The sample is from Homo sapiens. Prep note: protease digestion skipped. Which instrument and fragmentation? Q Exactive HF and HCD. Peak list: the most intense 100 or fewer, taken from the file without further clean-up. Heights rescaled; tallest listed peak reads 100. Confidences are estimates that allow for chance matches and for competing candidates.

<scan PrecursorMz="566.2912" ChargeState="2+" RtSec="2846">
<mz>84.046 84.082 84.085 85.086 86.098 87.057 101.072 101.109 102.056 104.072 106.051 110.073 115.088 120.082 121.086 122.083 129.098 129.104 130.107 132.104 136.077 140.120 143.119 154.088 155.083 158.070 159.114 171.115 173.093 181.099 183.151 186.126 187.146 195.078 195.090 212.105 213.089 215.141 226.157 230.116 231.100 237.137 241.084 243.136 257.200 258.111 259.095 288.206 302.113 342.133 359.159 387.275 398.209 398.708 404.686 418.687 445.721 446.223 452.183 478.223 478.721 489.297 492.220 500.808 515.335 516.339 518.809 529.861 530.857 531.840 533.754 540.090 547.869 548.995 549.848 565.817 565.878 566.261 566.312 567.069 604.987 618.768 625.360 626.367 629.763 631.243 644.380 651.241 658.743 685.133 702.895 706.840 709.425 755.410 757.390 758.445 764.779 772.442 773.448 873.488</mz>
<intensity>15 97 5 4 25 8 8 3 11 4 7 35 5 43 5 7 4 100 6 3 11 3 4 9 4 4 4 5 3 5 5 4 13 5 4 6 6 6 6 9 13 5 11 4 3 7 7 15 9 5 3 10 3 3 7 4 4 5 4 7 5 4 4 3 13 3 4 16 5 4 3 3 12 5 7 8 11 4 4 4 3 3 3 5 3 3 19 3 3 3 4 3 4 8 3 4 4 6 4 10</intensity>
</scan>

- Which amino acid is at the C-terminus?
  L/I, that is, leucine or isoleucine.

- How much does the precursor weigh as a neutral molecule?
  It is 1130.568 Da, since (m/z − 1.00728) × 2 gives that value.

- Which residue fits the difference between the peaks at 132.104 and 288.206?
  The difference is 156.102, which corresponds to arginine (R), residue mass 156.101.

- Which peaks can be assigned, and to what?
  y1 +L (132.104), y2 +R (288.206), y3 +V (387.275), y4 +Q (515.335), y5 +E (644.380), y6 +Q (772.442), y7 +T (873.488), b2 +EE (259.095), y5-H2O (626.367), y6-NH3 (755.410), b2-H2O (241.084), b3-H2O (342.133), a1 (102.056), a2 (231.100), imm E-H2O (84.046), imm L/I (86.098), imm Q (101.072), y4 isotope (516.339), y6 isotope (773.448)

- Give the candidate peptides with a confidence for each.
  EETQEQVRL
Confidence: firm

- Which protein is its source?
  HAUS augmin-like complex subunit 5 (HAUS5, O94927), residues 394 to 402.

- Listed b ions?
  b2.